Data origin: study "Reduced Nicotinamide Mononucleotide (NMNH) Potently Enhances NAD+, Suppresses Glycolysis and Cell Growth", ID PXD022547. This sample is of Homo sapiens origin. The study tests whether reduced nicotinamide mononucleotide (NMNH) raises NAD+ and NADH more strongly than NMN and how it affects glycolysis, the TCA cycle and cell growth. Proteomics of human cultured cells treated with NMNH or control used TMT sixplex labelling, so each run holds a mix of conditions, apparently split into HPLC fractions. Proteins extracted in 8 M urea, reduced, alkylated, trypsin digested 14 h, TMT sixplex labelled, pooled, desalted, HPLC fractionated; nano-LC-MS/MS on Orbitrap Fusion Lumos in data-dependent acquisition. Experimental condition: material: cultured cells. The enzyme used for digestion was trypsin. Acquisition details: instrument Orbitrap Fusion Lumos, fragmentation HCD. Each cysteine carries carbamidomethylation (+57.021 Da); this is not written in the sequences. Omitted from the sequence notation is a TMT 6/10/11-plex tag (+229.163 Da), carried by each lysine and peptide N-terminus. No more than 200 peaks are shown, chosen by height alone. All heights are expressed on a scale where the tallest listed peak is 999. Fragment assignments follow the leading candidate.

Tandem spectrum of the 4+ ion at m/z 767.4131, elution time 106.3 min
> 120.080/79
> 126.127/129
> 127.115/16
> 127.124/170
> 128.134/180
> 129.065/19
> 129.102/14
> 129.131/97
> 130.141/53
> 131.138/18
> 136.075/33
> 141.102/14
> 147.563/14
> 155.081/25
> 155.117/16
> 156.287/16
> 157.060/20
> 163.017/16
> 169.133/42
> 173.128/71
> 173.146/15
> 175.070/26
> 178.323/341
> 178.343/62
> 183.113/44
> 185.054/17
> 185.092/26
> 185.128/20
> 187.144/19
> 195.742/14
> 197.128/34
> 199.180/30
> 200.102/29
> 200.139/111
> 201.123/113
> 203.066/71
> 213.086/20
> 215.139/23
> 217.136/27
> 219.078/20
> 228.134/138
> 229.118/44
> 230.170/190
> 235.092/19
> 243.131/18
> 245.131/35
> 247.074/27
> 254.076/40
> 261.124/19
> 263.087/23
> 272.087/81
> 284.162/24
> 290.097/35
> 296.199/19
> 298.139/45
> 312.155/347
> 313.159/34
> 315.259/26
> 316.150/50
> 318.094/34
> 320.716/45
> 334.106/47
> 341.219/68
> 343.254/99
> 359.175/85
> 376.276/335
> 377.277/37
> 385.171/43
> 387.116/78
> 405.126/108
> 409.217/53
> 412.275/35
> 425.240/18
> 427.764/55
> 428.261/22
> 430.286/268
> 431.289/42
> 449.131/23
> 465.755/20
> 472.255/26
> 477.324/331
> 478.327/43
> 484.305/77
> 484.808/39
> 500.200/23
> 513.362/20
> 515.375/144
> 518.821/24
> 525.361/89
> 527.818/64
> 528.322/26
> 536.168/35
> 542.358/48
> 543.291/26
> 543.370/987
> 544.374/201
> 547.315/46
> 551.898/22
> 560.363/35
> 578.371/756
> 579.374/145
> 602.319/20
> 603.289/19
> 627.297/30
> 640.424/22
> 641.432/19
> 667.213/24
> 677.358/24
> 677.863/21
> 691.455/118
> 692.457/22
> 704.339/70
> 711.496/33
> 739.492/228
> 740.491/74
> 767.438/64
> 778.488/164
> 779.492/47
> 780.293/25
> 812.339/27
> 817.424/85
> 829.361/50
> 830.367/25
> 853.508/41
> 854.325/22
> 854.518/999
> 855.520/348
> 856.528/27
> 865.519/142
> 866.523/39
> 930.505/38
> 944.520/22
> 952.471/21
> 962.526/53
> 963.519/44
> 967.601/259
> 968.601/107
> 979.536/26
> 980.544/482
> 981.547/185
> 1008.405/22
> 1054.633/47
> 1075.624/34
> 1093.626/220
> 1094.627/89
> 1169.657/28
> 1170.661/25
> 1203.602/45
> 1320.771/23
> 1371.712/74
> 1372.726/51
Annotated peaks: 854.518: b6+, 543.370: b3+, 578.371: y3+, 980.544: y7+, 855.520: b6+ 13C, 312.155: internal PVD, 376.276: y1+, 477.324: y2+, 430.286: b2+, 967.601: b7+, 739.492: b5+, 1093.626: y8+, 544.374: b3+ 13C, 230.170: cleaved tag, 981.547: y7+ 13C, 128.134: reporter ion, 127.124: reporter ion, 778.488: y5+, 579.374: y3+ 13C, 515.375: a3+, 865.519: y6+, 228.134: internal LN, 126.127: reporter ion, 691.455: y4+, 201.123: internal SI, 200.139: internal LN-CO, 405.126: internal SDSD, 968.601: b7+ 13C, 343.254: b1+, 129.131: reporter ion, 525.361: b3-H2O+, 1094.627: y8+ 13C, 359.175: internal MLN, 272.087: internal SDS-H2O, 740.491: b5+ 13C, 1371.712: b11+, 203.066: internal SD, 173.128: internal SI-CO, 341.219: internal LNI, 130.141: reporter ion, 1372.726: b11+ 13C, 316.150: internal DIS, 1054.633: b8+, 334.106: internal SDM, 779.492: y5+ 13C, 547.315: y8++, 298.139: internal DIS-H2O, 229.118: internal DI, 183.113: internal SI-H2O, 478.327: y2+ 13C, 431.289: b2+ 13C, 169.133: internal PV-CO, 866.523: y6+ 13C, 377.277: y1+ 13C, 290.097: internal SDS, 412.275: b2-H2O+, 245.131: internal ML, 560.363: y3-H2O+, 318.094: internal DSD, 197.128: internal PV, 1075.624: y8-H2O+, 313.159: internal PVD 13C, 711.496: a5+, 627.297: internal PVDISD, 1169.657: b9+, 247.074: internal DM, 217.136: internal ML-CO, 856.528: b6+ 13C2, 175.070: internal SS, 315.259: a1+, 1170.661: b9+ 13C, 449.131: internal DSDM, 263.087: internal MM, 215.139: internal IT, 640.424: b4+, 692.457: y4+ 13C, 219.078: internal DM-CO, 157.060: internal SS-H2O, 235.092: internal MM-CO, 187.144: internal IT-CO, 641.432: b4+ 13C, 425.240: internal IPVD, 131.138: reporter ion, 185.054: internal SD-H2O
Match: ISIPVDISDSDMMLNIIN(+0.98)SSITTK, probability 99%
Precursor mass error: -1.6 ppm | Bonds covered: 18 of 23 | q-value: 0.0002 | Source protein: T-complex protein 1 subunit gamma (CCT3, P49368) | Protein positions: 140-163